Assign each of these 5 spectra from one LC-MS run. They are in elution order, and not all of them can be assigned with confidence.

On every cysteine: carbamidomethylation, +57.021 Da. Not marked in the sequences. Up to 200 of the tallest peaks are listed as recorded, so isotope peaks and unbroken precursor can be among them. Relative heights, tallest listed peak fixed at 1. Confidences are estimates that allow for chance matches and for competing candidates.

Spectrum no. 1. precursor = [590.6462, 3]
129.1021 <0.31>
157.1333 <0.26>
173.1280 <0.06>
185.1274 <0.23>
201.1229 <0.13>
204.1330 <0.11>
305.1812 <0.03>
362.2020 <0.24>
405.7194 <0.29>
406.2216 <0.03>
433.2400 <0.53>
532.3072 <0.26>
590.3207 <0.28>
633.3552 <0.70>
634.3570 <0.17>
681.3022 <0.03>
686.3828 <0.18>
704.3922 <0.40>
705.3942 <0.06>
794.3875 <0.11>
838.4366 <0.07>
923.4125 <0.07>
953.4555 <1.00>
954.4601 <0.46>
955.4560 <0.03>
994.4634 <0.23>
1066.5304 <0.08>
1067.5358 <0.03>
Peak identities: y2 at 204.1330, y3 at 305.1812, y4 at 362.2020, y5 at 433.2400, y6 at 532.3072, y7 at 633.3552, y8 at 704.3922, b8 at 838.4366, b9 at 953.4555, b10 at 1066.5304, y1-H2O at 129.1021, y8-H2O at 686.3828, internal-LA-CO at 157.1333, internal-TV-CO at 173.1280, internal-LA at 185.1274, internal-TV at 201.1229, y7 isotope at 634.3570, y8 isotope at 705.3942, b9 isotope at 954.4601, b9 2nd isotope at 955.4560, b10 isotope at 1067.5358
Sequences that fit:
1. KLAEEN[Ammonia-loss]GIDLATVAGTGK	more likely than not

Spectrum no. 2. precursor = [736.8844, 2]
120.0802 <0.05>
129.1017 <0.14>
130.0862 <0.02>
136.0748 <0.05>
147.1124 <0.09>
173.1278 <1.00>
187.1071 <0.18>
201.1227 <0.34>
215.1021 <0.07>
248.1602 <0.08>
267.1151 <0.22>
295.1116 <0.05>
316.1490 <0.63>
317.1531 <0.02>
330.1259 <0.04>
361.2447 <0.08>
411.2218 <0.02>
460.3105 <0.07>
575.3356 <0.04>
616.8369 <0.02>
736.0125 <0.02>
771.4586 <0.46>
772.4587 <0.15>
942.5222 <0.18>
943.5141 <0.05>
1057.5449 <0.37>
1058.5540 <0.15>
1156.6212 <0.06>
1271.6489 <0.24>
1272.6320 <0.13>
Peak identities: y1 at 147.1124, y2 at 248.1602, y3 at 361.2447, y4 at 460.3105, y5 at 575.3356, y7 at 771.4586, y9 at 942.5222, y10 at 1057.5449, y11 at 1156.6212, y12 at 1271.6489, b2 at 201.1227, b3 at 316.1490, y1-H2O at 129.1017, y1-NH3 at 130.0862, a2 at 173.1278, internal-DV-CO at 187.1071, internal-DV at 215.1021, internal-DVD at 330.1259, internal-PVDV at 411.2218, b3 isotope at 317.1531, y7 isotope at 772.4587, y10 isotope at 1058.5540
Sequences that fit:
1. SIDVDGNPVDVITK with an M+1 precursor	highly likely
Calculated monoisotopic mass: 1470.7566 Da
Bond coverage: 10 of 13
Residues the ladder does not order: S1-I2, G6-N7, P8-V9

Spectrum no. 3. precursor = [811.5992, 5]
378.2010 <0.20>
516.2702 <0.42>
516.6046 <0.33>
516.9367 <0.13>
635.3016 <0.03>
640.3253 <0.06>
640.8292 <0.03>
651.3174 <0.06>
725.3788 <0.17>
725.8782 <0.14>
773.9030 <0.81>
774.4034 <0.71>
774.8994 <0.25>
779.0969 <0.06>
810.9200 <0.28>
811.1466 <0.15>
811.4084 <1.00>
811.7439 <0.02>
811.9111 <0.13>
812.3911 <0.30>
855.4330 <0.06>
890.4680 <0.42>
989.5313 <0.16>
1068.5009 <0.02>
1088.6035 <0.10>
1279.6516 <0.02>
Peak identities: y11 at 1279.6516, y11++ at 640.3253, y13++ at 725.3788, y14++ at 773.9030, y14+++ at 516.2702, y15++ at 855.4330, b3 at 378.2010, y14+++ isotope at 516.6046, y14+++ 2nd isotope at 516.9367, y11++ isotope at 640.8292, y13++ isotope at 725.8782, y14++ isotope at 774.4034, y14++ 2nd isotope at 774.8994
Sequences that fit:
1. TYLLQDQDGQITDAHSISAGLDYPGIGPEHAYLHEVK with an M+2 precursor	about even
2. TYLLQDEDGQITDAHSISAGLDYPGIGPEHAYLHEVK with an M+1 precursor	less likely
Different peptides fit this precursor.

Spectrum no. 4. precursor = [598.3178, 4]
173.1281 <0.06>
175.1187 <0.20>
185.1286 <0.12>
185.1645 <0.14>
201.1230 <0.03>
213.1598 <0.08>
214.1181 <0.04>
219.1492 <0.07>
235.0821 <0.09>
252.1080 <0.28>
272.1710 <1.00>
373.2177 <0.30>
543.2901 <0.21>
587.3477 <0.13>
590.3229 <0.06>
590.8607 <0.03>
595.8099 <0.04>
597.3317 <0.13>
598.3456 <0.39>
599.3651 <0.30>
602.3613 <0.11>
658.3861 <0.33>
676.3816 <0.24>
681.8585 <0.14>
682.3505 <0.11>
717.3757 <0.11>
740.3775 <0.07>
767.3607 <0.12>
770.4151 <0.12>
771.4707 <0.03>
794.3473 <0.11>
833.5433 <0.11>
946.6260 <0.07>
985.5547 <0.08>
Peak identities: y1 at 175.1187, y3 at 373.2177, y5 at 587.3477, y6 at 658.3861, y7 at 771.4707, b3 at 214.1181, b8 at 794.3473
Sequences that fit:
1. AAAFDGNFIAANQIDVLATLPTR with an M+1 precursor	highly likely
Calculated monoisotopic mass: 2388.2438 Da
Bond coverage: 7 of 22
Residues the ladder does not order: F4-F8, I9-V16, T19-L20, P21-T22

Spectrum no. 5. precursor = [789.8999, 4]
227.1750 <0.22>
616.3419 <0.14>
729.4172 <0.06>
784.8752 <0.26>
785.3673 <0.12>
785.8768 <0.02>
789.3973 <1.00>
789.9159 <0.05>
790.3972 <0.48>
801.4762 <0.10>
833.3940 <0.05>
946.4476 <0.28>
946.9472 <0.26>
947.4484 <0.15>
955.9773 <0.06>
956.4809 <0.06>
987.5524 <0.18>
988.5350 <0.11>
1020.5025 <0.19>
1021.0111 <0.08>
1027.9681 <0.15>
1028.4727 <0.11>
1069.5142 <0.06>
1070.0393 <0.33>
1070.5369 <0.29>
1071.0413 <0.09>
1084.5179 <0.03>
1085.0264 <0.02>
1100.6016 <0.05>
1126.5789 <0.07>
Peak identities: y7 at 801.4762, y8 at 987.5524, b10 at 988.5350, b16++ at 784.8752, b17++ at 833.3940, b19++ at 946.4476, b20++ at 1027.9681, b21++ at 1084.5179, b22+++ at 785.3673, p++++ at 789.3973, internal-LL at 227.1750, b19++ isotope at 946.9472, b19++ 2nd isotope at 947.4484, b20++ isotope at 1028.4727, b21++ isotope at 1085.0264
Sequences that fit:
1. ARSEGFVAVAHAGEEGPPEYIWEALDLLK with an M+2 precursor	highly likely
Calculated monoisotopic mass: 3153.5771 Da
Bond coverage: 7 of 28
Residues the ladder does not order: A1-A10, H11-G16, P18-E19, E23-K29

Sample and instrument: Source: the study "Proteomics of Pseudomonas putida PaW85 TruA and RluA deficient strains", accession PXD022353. organism=Pseudomonas putida KT2440. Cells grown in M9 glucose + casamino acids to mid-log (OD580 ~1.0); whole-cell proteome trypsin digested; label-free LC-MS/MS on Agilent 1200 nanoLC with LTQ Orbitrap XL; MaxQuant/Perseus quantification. Recorded for this sample: strain: PaW85 (KT2440 isogenic); material: whole cells; genotype: rluA deletion; medium: M9 glucose + casamino acids; time: mid-log phase. Proteins were cut into peptides with trypsin. Recorded on LTQ Orbitrap XL.